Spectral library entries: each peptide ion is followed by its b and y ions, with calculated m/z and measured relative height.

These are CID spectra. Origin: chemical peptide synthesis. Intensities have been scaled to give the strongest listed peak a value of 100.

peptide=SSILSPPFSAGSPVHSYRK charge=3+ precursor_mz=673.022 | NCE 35
[277.1583, 1] <y4++>, [288.1554, 7] <b3>, [303.2139, 1] <y2>,
[345.6877, 1] <y5++>, [395.2219, 2] <y6++>, [401.2395, 7] <b4>,
[466.2773, 1] <y3>, [487.2643, 2] <y8++>, [488.2715, 8] <b5>,
[551.2936, 6] <y10++>, [553.3093, 2] <y4>, [585.3243, 5] <b6>,
[682.3770, 2] <b7>, [690.3682, 3] <y5>, [716.8702, 5] <y13++>,
[732.8777, 4] <b15++>, [765.3966, 81] <y14++>, [776.3937, 4] <b16++>,
[789.4366, 3] <y6>, [808.9126, 100] <y15++>, [829.4454, 4] <b8>,
[865.4547, 52] <y16++>, [886.4894, 5] <y7>, [916.4775, 6] <b9>,
[935.9760, 4] <b18++>, [965.5127, 1] <y18++>, [973.5214, 1] <y8>,
[987.5146, 1] <b10>, [1030.5428, 1] <y9>, [1044.5360, 1] <b11>,
[1101.5800, 1] <y10>, [1131.5681, 1] <b12>, [1188.6119, 1] <y11>,
[1228.6208, 1] <b13>, [1327.6892, 1] <b14>

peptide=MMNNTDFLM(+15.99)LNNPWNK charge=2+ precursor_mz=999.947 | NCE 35
[377.1312, 4] <b3>, [447.2350, 7] <y3>, [491.1741, 5] <b4>,
[544.2878, 100] <y4>, [573.2922, 1] <y9++>, [592.2218, 11] <b5>,
[658.3307, 46] <y5>, [704.3399, 1] <y11++>, [707.2487, 19] <b6>,
[772.3737, 54] <y6>, [854.3171, 15] <b7>, [868.9067, 25] <y14++>,
[885.4577, 59] <y7>, [934.4269, 17] <y15++>, [967.4012, 42] <b8>,
[1032.4932, 68] <y8>, [1114.4366, 17] <b9>, [1145.5771, 45] <y9>,
[1227.5206, 18] <b10>, [1292.6456, 42] <y10>, [1341.5636, 24] <b11>,
[1407.6726, 37] <y11>, [1455.6066, 56] <b12>, [1508.7202, 17] <y12>,
[1552.6593, 1] <b13>, [1622.7632, 10] <y13>, [1736.8060, 3] <y14>,
[1738.7386, 7] <b14>, [1852.7815, 8] <b15>

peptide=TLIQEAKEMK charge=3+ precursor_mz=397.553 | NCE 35
[147.1128, 1] <y1>, [204.1016, 1] <y3++>, [215.1390, 14] <b2>,
[268.1490, 1] <y4++>, [278.1533, 3] <y2>, [303.6676, 4] <y5++>,
[328.2231, 2] <b3>, [392.7318, 1] <b7++>, [407.1959, 1] <y3>,
[432.2182, 7] <y7++>, [456.2816, 1] <b4>, [457.2531, 3] <b8++>,
[488.7602, 100] <y8++>, [522.7733, 1] <b9++>, [535.2908, 1] <y4>,
[545.3022, 10] <y9++>, [585.3243, 1] <b5>, [606.3279, 1] <y5>,
[656.3614, 1] <b6>, [735.3705, 1] <y6>, [784.4564, 1] <b7>,
[913.4989, 1] <b8>

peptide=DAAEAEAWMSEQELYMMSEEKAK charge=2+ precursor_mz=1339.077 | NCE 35
[387.1510, 3] <b4>, [458.1881, 11] <b5>, [475.2875, 17] <y4>,
[587.2308, 19] <b6>, [604.3301, 12] <y5>, [658.2679, 36] <b7>,
[691.3621, 51] <y6>, [808.3707, 8] <y13++>, [822.4026, 56] <y7>,
[844.3472, 44] <b8>, [851.8868, 2] <y14++>, [917.4070, 9] <y15++>,
[953.4431, 90] <y8>, [975.3876, 39] <b9>, [1010.4467, 23] <y16++>,
[1045.9652, 12] <y17++>, [1062.4197, 13] <b10>, [1116.5063, 100] <y9>,
[1191.4623, 9] <b11>, [1229.5905, 59] <y10>, [1230.5056, 74] <b21++>,
[1246.0449, 3] <y21++>, [1266.0242, 3] <b22++>, [1319.5209, 5] <b12>

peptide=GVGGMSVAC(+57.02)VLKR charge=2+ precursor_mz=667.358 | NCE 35
[214.1186, 1] <b3>, [271.1401, 2] <b4>, [303.2139, 9] <y2>,
[402.1806, 4] <b5>, [416.2980, 13] <y3>, [423.2549, 2] <y7++>,
[466.7709, 12] <y8++>, [489.2126, 8] <b6>, [515.3664, 8] <y4>,
[532.2912, 14] <y9++>, [560.8019, 25] <y10++>, [580.3018, 9] <b12++>,
[588.2810, 7] <b7>, [589.3126, 100] <y11++>, [638.8469, 28] <y12++>,
[675.3970, 24] <y5>, [746.4341, 79] <y6>, [819.3488, 4] <b9>,
[845.5026, 36] <y7>, [918.4172, 3] <b10>, [932.5346, 64] <y8>,
[1031.5012, 7] <b11>, [1063.5751, 10] <y9>, [1120.5966, 3] <y10>,
[1159.5962, 5] <b12>, [1177.6180, 11] <y11>

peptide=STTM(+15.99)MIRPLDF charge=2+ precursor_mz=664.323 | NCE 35
[281.1132, 5] <y2>, [290.1347, 1] <b3>, [324.1792, 1] <y5++>,
[394.1973, 1] <y3>, [419.2015, 2] <b7++>, [437.1701, 1] <b4>,
[446.2415, 3] <y7++>, [491.2500, 82] <y4>, [524.2699, 6] <b9++>,
[568.2106, 8] <b5>, [570.2830, 17] <y9++>, [581.7834, 32] <b10++>,
[620.8069, 10] <y10++>, [647.3511, 52] <y5>, [681.2946, 16] <b6>,
[760.4352, 11] <y6>, [837.3958, 100] <b7>, [891.4757, 6] <y7>,
[1038.5111, 4] <y8>, [1047.5326, 8] <b9>, [1139.5587, 1] <y9>,
[1162.5594, 3] <b10>

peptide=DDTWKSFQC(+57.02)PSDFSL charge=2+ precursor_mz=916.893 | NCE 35
[332.1089, 3] <b3>, [366.2024, 4] <y3>, [481.2293, 3] <y4>,
[518.1882, 11] <b4>, [568.2613, 1] <y5>, [633.2664, 1] <b10++>,
[646.2831, 7] <b5>, [658.3030, 1] <y11++>, [665.3141, 100] <y6>,
[733.3151, 8] <b6>, [734.2959, 13] <b12++>, [751.3427, 8] <y12++>,
[801.8665, 7] <y13++>, [807.8301, 46] <b13++>, [825.3447, 82] <y7>,
[851.3461, 50] <b14++>, [859.3799, 1] <y14++>, [880.3835, 17] <b7>,
[953.4033, 19] <y8>, [1008.4421, 77] <b8>, [1100.4717, 8] <y9>,
[1168.4728, 92] <b9>, [1187.5038, 38] <y10>, [1265.5255, 1] <b10>,
[1315.5988, 13] <y11>, [1352.5576, 7] <b11>, [1467.5845, 15] <b12>,
[1501.6780, 1] <y12>, [1602.7257, 1] <y13>, [1614.6530, 5] <b13>

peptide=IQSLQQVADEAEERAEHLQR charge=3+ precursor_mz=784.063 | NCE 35
[242.1499, 22] <b2>, [277.1639, 1] <y4++>, [329.1819, 12] <b3>,
[377.2037, 1] <y6++>, [416.2616, 2] <y3>, [442.2660, 7] <b4>,
[455.2543, 5] <y7++>, [519.7756, 10] <y8++>, [553.3205, 15] <y4>,
[570.3246, 8] <b5>, [584.2969, 3] <y9++>, [619.8154, 13] <y10++>,
[682.3631, 5] <y5>, [684.3367, 42] <y11++>, [741.8502, 42] <y12++>,
[753.4002, 7] <y6>, [777.3688, 19] <y13++>, [797.4516, 3] <b7>,
[799.3945, 1] <b14++>, [826.9030, 49] <y14++>, [834.9130, 3] <b15++>,
[868.4887, 5] <b8>, [890.9323, 67] <y15++>, [909.5013, 3] <y7>,
[954.9615, 100] <y16++>, [967.9637, 1] <b17++>, [983.5156, 5] <b9>,
[1011.5036, 93] <y17++>, [1024.5059, 1] <b18++>, [1038.5439, 3] <y8>,
[1088.5350, 4] <b19++>, [1112.5582, 6] <b10>, [1119.0490, 10] <y19++>,
[1167.5865, 1] <y9>, [1183.5953, 1] <b11>, [1238.6237, 1] <y10>,
[1441.6805, 1] <b13>, [1797.8613, 1] <b16>

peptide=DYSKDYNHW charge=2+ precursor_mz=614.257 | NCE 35
[205.0972, 7] <y1>, [279.0975, 12] <b2>, [305.1294, 1] <b5++>,
[310.1348, 1] <y4++>, [342.1561, 16] <y2>, [366.1296, 8] <b3>,
[431.6957, 11] <y6++>, [443.6825, 1] <b7++>, [456.1990, 8] <y3>,
[475.2118, 54] <y7++>, [494.2245, 12] <b4>, [512.2120, 74] <b8++>,
[556.7434, 100] <y8++>, [609.2515, 1] <b5>, [619.2623, 6] <y4>,
[734.2892, 46] <y5>, [772.3148, 6] <b6>, [862.3842, 17] <y6>,
[886.3577, 22] <b7>, [949.4163, 30] <y7>, [1023.4166, 26] <b8>,
[1112.4796, 1] <y8>

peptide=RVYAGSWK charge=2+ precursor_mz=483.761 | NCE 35
[147.1128, 13] <y1>, [239.1264, 1] <y4++>, [256.1768, 2] <b2>,
[274.1530, 1] <b5++>, [317.6690, 1] <b6++>, [333.1921, 16] <y2>,
[356.1767, 1] <y6++>, [405.7109, 1] <y7++>, [410.7086, 1] <b7++>,
[419.2401, 6] <b3>, [420.2242, 5] <y3>, [477.2456, 5] <y4>,
[490.2773, 8] <b4>, [547.2987, 15] <b5>, [548.2827, 9] <y5>,
[634.3307, 67] <b6>, [711.3461, 5] <y6>, [810.4145, 8] <y7>,
[820.4100, 100] <b7>

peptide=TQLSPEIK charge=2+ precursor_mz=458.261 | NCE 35
[147.1128, 1] <y1>, [230.1135, 46] <b2>, [260.1969, 8] <y2>,
[343.1976, 13] <b3>, [389.2395, 1] <y3>, [407.7371, 4] <y7++>,
[430.2296, 5] <b4>, [486.2922, 8] <y4>, [527.2824, 1] <b5>,
[573.3243, 29] <y5>, [656.3250, 7] <b6>, [686.4083, 100] <y6>,
[769.4091, 1] <b7>, [814.4669, 1] <y7>

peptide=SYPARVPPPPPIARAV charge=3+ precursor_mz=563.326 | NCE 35
[173.1159, 1] <y3++>, [189.1234, 1] <y2>, [208.6344, 1] <y4++>,
[251.1026, 6] <b2>, [265.1765, 1] <y5++>, [288.1505, 1] <b5++>,
[313.7029, 1] <y6++>, [337.6847, 1] <b6++>, [345.2245, 1] <y3>,
[348.1554, 1] <b3>, [362.2292, 10] <y7++>, [386.2110, 6] <b7++>,
[410.7556, 12] <y8++>, [416.2616, 1] <y4>, [419.1925, 1] <b4>,
[434.7374, 31] <b8++>, [459.2820, 5] <y9++>, [483.2638, 57] <b9++>,
[507.8084, 100] <y10++>, [529.3456, 1] <y5>, [531.7902, 20] <b10++>,
[557.3426, 1] <y11++>, [575.2936, 1] <b5>, [580.3166, 1] <b11++>,
[626.3984, 25] <y6>, [635.3931, 1] <y12++>, [636.8586, 1] <b12++>,
[670.9117, 1] <y13++>, [672.3771, 1] <b13++>, [674.3621, 38] <b6>,
[719.4380, 56] <y14++>, [723.4512, 31] <y7>, [750.4277, 1] <b14++>,
[771.4148, 2] <b7>, [820.5040, 9] <y8>, [868.4676, 3] <b8>,
[917.5567, 3] <y9>, [965.5203, 2] <b9>, [1014.6095, 1] <y10>,
[1062.5731, 1] <b10>, [1113.6779, 1] <y11>

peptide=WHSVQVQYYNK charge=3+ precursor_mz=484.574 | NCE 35
[147.1128, 1] <y1>, [212.6132, 1] <y3++>, [255.6266, 1] <b4++>,
[261.1557, 5] <y2>, [294.1448, 7] <y4++>, [319.6559, 32] <b5++>,
[324.1455, 3] <b2>, [358.1741, 24] <y5++>, [369.1901, 45] <b6++>,
[407.7083, 29] <y6++>, [411.1775, 3] <b3>, [424.2191, 53] <y3>,
[433.2194, 78] <b7++>, [510.2459, 5] <b4>, [514.7510, 36] <b8++>,
[521.2719, 1] <y8++>, [564.7878, 1] <y9++>, [587.2824, 100] <y4>,
[596.2827, 4] <b9++>, [633.3173, 1] <y10++>, [638.3045, 36] <b5>,
[653.3042, 15] <b10++>, [715.3409, 52] <y5>, [737.3729, 18] <b6>,
[814.4094, 17] <y6>, [865.4315, 5] <b7>, [942.4680, 1] <y7>,
[1028.4949, 1] <b8>

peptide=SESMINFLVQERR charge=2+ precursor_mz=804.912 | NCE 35
[304.1139, 7] <b3>, [331.2201, 19] <y2>, [400.7405, 2] <y6++>,
[435.1544, 3] <b4>, [460.2627, 2] <y3>, [474.2747, 3] <y7++>,
[531.2961, 6] <y8++>, [548.2385, 3] <b5>, [587.8382, 9] <y9++>,
[588.3212, 9] <y4>, [653.3585, 5] <y10++>, [662.2814, 2] <b6>,
[687.3896, 8] <y5>, [696.8745, 100] <y11++>, [717.8559, 1] <b12++>,
[761.3958, 3] <y12++>, [800.4737, 1] <y6>, [809.3498, 1] <b7>,
[922.4339, 2] <b8>, [947.5421, 3] <y7>, [1021.5023, 3] <b9>,
[1061.5851, 5] <y8>, [1149.5609, 1] <b10>, [1174.6691, 1] <y9>,
[1278.6035, 5] <b11>, [1305.7096, 1] <y10>, [1392.7416, 1] <y11>,
[1434.7046, 13] <b12>, [1521.7842, 1] <y12>